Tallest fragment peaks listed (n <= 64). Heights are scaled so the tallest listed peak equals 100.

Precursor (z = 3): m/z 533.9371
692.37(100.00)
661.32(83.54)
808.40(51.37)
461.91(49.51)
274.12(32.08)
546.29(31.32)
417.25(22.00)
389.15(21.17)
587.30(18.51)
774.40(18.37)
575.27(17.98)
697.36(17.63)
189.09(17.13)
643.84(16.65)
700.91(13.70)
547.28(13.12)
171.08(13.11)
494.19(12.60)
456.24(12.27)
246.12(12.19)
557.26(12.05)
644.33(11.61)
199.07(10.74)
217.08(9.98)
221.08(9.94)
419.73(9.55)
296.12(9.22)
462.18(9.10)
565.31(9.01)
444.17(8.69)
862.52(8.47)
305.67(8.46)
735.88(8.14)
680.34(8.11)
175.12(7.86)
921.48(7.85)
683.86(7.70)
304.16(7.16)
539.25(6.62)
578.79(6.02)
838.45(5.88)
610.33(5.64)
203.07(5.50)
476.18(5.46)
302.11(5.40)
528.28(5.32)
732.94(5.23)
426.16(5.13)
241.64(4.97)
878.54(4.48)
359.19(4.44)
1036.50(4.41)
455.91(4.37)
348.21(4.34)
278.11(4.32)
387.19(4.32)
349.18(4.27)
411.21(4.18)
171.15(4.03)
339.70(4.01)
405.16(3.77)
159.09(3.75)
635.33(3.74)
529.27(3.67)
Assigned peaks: y1 (175.12); y2 (304.16); y3 (417.25); y4 (546.29); y5 (661.32); y6 (774.40); y9++ (587.30); y10++ (643.84); y11++ (692.37); y11+++ (461.91); y12++ (735.88); b2 (217.08); y4-H2O (528.28); y9-NH3++ (578.79); y10-NH3++ (635.33); y11-NH3++ (683.86); b2-H2O (199.07); b3-H2O (296.12); b5-H2O (565.31); b6-H2O (680.34); b7-H2O (808.40); b8-H2O (921.48); b9-H2O (1036.50); a2 (189.09); internal-PLRDQ (610.33)
Peptide: ESPLRDQLDELER
Conf.: secure, 99%
Modifications: none
Monoisotopic mass: 1598.7900 Da
Precursor mass error: -0.3 ppm
Share of listed intensity explained: 60%
Bond coverage: 10 of 12
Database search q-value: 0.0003
Protein's organism: Ferrimicrobium acidiphilum
Measured neutral mass: 1598.789 Da
Order taken from the database: R5-Q7

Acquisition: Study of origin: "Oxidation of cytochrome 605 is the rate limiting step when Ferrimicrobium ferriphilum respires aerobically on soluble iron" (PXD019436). The sample originates from Ferrimicrobium acidiphilum DSM 19497. Sample details: strain: DSM 19497; material: cells. Cleavage enzyme: trypsin. For these measurements the instrument was Orbitrap Fusion and fragmentation was done by HCD.